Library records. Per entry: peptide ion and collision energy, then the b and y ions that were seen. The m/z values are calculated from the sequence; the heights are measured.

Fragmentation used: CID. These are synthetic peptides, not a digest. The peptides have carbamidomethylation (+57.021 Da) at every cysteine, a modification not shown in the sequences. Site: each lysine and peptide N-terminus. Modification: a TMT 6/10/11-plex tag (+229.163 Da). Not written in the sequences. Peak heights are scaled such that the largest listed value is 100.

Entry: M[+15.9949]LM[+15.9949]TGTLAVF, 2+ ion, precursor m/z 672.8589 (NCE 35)
265.155 20 y2
637.325 20 b3
896.442 20 b6
1009.526 40 b7
1080.563 100 b8

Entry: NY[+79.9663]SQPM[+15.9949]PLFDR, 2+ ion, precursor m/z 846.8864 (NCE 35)
290.146 6 y2
344.213 8 b1
437.214 16 y3
446.223 1 y7(2+)
550.298 2 y4
587.243 14 b2
647.351 92 y5
674.275 11 b3
675.283 3 y10(2+)
794.387 21 y6
802.333 100 b4
891.439 52 y7
899.386 8 b5
1019.498 6 y8
1046.422 53 b6
1106.530 9 y9
1256.558 13 b8
1349.560 4 y10
1403.627 9 b9
1518.654 32 b10

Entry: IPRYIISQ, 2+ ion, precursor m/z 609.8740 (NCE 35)
234.108 11 y2
343.254 37 b1
347.193 2 y3
380.239 7 b4(2+)
390.224 1 y6(2+)
436.781 15 b5(2+)
438.751 2 y7(2+)
440.307 1 b2
493.323 27 b6(2+)
536.839 33 b7(2+)
759.471 2 b4
872.556 8 b5
876.494 100 y7
985.640 14 b6
1072.672 7 b7

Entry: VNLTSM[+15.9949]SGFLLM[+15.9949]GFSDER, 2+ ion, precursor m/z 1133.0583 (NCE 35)
443.282 33 b2
556.366 33 b3
657.413 100 b4
710.310 67 y6
744.445 67 b5
804.855 67 y14(2+)
857.346 33 y7
891.481 33 b6
970.430 33 y8
978.513 33 b7
1035.534 33 b8
1083.514 100 y9
1182.603 33 b9
1287.604 33 y11
1295.687 67 b10
1374.636 33 y12
1408.771 67 b11
1961.955 67 b16